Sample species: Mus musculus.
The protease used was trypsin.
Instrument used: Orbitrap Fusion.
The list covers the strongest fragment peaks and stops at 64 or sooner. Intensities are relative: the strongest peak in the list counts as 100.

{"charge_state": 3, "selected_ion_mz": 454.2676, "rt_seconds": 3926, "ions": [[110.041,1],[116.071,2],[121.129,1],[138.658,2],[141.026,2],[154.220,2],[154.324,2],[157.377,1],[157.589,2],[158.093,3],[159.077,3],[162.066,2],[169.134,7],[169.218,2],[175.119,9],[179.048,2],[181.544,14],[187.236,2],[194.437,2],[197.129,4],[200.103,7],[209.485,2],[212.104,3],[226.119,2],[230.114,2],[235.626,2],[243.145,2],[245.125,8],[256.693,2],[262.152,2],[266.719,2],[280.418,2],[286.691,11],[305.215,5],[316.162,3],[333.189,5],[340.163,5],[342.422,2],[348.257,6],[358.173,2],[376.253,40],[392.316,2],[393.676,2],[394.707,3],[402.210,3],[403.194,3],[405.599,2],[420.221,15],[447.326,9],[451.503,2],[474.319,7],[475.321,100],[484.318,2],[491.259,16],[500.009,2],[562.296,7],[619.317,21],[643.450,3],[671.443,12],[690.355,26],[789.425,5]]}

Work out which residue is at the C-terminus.
R = arginine.

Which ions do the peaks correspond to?
y1 +R = 175.119, y2 +S = 262.152, y3 +A = 333.189, y4 +S = 420.221, y5 +A = 491.259, y6 +A = 562.296, y7 +G = 619.317, y8 +A = 690.355, y9 +V = 789.425, b1 +[TMTpro]-A = 376.253, b2 +V = 475.321, b4 +PV = 671.443, y1-NH3 = 158.093, y2-NH3 = 245.125, y3-NH3 = 316.162, y4-H2O = 402.210, y4-NH3 = 403.194, a1 = 348.257, a2 = 447.326, a4 = 643.450, AS internal = 159.077, VP-CO internal = 169.134, VP internal = 197.129, AGA internal = 200.103, AAS-H2O internal = 212.104, AAS internal = 230.114, tag ion = 305.215

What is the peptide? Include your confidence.
[TMTpro]-AVPVAGAASASR
Probability correct: 99%
Competing matches: n/a

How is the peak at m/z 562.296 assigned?
m/z: 562.296 | Ion: y6 | Description: the last 6 residues (AASASR), charge 1+

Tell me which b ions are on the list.
b1, b2 and b4.

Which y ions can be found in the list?
y1, y2, y3, y4, y5, y6, y7, y8 and y9.